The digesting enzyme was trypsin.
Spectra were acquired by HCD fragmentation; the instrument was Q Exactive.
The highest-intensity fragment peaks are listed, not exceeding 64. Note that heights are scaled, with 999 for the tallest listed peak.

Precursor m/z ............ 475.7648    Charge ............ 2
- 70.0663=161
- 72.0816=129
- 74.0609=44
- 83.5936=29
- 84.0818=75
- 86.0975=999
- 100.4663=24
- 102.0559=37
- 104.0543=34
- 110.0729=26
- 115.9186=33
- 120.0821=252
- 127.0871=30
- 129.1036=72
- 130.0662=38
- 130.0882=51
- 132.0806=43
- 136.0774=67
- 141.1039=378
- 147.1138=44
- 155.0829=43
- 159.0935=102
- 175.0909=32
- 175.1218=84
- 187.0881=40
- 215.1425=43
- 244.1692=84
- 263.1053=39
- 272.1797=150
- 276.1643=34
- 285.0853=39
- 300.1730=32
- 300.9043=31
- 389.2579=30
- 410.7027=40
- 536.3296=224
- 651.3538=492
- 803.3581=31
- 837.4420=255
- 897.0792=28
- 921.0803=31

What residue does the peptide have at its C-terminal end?
Residue: arginine (R).

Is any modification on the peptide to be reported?
Negative.

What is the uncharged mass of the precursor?
Neutral mass: 949.515 Da; formula: (m/z − 1.00728) × 2.

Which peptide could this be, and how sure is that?
IWDFLTR
Match confidence: secure

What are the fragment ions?
74.0609 imm T
86.0975 imm L/I
120.0821 imm F
159.0935 imm W
175.1218 y1
215.1425 int LT
263.1053 int DF
272.1797 a2
276.1643 y2
300.1730 b2
389.2579 y3
410.7027 y6-NH3++
536.3296 y4
651.3538 y5
837.4420 y6

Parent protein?
Retinoblastoma-binding protein 5 (RBBP5, Q15291), residues 50 to 56.

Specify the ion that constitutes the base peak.
The peak at m/z 86.0975 belongs to imm L/I, i.e. the immonium ion of leucine or isoleucine.

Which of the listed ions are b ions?
b2.